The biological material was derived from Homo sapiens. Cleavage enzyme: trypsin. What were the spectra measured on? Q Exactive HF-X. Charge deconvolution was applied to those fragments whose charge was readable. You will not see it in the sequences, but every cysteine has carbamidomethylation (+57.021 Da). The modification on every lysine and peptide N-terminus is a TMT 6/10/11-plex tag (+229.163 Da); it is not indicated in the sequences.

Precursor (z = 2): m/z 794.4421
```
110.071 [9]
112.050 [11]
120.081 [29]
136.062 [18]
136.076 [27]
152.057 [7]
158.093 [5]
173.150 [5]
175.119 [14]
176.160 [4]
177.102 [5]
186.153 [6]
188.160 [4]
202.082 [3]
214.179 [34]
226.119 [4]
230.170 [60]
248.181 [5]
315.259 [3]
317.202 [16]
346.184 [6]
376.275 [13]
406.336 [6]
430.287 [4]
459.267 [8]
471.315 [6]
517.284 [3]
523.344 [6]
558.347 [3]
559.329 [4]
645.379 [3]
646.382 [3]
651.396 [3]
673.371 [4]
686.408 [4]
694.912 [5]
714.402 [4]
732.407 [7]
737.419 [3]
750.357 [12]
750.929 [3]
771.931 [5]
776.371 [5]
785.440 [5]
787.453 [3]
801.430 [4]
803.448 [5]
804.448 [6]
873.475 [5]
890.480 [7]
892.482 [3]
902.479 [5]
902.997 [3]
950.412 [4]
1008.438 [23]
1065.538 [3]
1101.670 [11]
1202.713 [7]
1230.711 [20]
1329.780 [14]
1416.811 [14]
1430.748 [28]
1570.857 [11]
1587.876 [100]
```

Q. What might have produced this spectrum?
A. SLENQTYFK
ID confidence: 0.99

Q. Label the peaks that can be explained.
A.
- y1 +K, 376.275
- y2 +F, 523.344
- y3 +Y, 686.408
- y4 +T, 787.453
- b1 +S, 317.202
- b2 +L, 430.287
- b3 +E, 559.329
- b4 +N, 673.371
- b5 +Q, 801.430
- b6 +T, 902.479
- b7 +Y, 1065.538
- a4, 645.379
- p-18^2, 785.440
- p, 1587.876
- F immonium, 120.081
- Y immonium, 136.076
- cleaved tag, 230.170

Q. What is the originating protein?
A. A-kinase anchor protein 9 (AKAP9, Q99996), residues 2476 to 2484.